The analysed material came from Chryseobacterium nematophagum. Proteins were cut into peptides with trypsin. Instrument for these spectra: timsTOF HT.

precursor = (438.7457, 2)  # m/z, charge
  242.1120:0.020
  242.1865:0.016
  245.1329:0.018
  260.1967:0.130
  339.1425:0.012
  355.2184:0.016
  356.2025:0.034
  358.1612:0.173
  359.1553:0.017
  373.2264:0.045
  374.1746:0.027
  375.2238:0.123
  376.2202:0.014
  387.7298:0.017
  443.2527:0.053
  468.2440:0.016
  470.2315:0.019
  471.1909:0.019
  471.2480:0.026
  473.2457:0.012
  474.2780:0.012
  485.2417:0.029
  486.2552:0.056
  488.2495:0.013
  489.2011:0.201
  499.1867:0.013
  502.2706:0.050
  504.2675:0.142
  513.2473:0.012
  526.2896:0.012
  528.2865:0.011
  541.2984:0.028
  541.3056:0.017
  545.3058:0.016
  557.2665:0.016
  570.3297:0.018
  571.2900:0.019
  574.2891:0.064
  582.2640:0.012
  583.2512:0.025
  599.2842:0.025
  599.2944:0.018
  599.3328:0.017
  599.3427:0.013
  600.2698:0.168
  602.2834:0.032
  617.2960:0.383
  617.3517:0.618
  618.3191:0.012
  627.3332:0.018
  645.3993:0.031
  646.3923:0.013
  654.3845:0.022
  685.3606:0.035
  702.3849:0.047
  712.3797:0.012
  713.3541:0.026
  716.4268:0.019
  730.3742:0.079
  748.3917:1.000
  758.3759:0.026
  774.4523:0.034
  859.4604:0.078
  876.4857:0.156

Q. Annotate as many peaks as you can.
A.
242.19	y2-H2O+
245.13	ML internal
260.20	y2+
355.22	b3-H2O+
356.20	b3-NH3+
358.16	LED internal
373.23	b3+
374.17	MLE internal
375.22	y3+
471.25	LEDL internal
474.28	a4+
485.24	b4-NH3+
486.26	y4-H2O+
489.20	MLED internal
502.27	b4+
504.27	y4+
599.28	b5-H2O+
599.34	y5-H2O+
600.27	b5-NH3+
617.30	b5+
617.35	y5+
702.38	a6+
713.35	b6-NH3+
730.37	b6+
748.39	y6+
876.49	precursor+

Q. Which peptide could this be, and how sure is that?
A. KMLEDLK - 0.99